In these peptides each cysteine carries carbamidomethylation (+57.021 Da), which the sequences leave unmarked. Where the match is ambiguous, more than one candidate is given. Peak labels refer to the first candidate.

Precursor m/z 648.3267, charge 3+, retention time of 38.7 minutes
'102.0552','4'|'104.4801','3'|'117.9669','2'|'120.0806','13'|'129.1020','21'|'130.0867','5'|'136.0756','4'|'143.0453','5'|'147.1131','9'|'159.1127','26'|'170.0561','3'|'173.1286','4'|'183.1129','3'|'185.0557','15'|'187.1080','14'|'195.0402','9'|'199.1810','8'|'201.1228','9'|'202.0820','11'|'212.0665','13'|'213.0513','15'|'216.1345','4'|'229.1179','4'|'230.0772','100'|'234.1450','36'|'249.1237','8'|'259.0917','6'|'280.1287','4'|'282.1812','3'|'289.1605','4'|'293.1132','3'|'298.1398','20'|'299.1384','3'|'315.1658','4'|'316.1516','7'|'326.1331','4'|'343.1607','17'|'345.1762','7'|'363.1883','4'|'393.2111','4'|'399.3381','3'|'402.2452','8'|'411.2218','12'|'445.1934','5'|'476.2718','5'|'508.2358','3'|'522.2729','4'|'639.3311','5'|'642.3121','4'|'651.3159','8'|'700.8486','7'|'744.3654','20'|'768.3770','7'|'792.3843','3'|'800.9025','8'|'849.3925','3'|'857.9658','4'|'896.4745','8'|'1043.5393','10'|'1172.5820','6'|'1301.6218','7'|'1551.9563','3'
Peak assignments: 147.11 y1 +K, 234.15 y2 +S, 363.19 y3 +E, 476.27 y4 +L, 639.33 y5 +Y, 768.38 y6 +E, 896.47 y7 +K, 1043.54 y8 +F, 522.27 y8^2, 1172.58 y9 +E, 1301.62 y10 +E, 651.32 y10^2, 700.85 y11^2 +V, 744.37 y12^2 +S, 800.90 y13^2 +L, 230.08 b2 +DN, 343.16 b3 +L, 129.10 y1-H2O, 130.09 y1-NH3, 216.13 y2-H2O, 345.18 y3-H2O, 212.07 b2-H2O, 213.05 b2-NH3, 326.13 b3-NH3, 202.08 a2, 315.17 a3, 159.11 int. SV-CO, 173.13 int. LS-CO, 183.11 int. LS-H2O, 187.11 int. SV, 201.12 int. LS, 229.12 int. VE, 259.09 int. EE, 293.11 int. EY, 298.14 int. SVE-H2O, 316.15 int. SVE, 445.19 int. SVEE, 102.06 immonium E, 120.08 immonium F, 136.08 immonium Y
Shortlist:
#1 DNLLSVEEFKEYLESK (secure, 99%)
Formula: C87H135N19O31; Calculated mass: 1941.9571 Da; Precursor error: +0.6 ppm; Explained intensity: 80%; Backbone bonds with an ion: 14 of 15; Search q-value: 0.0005; Protein: Large ribosomal subunit protein eL22 (H312_03380, A0A059EW18); Residues: 22-37; Organism: Anncaliia algerae; Measured neutral mass: 1941.958 Da

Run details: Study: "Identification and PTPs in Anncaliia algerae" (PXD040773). Species of origin: Anncaliia algerae. The sample: material: purified polar tubes from germinated spores; extract: sequential extract: 2.5% SDS, then 2.5% SDS with 100 mM DTT. enzyme=trypsin. The fragmentation method was HCD, and the measurements were made on Q Exactive HF.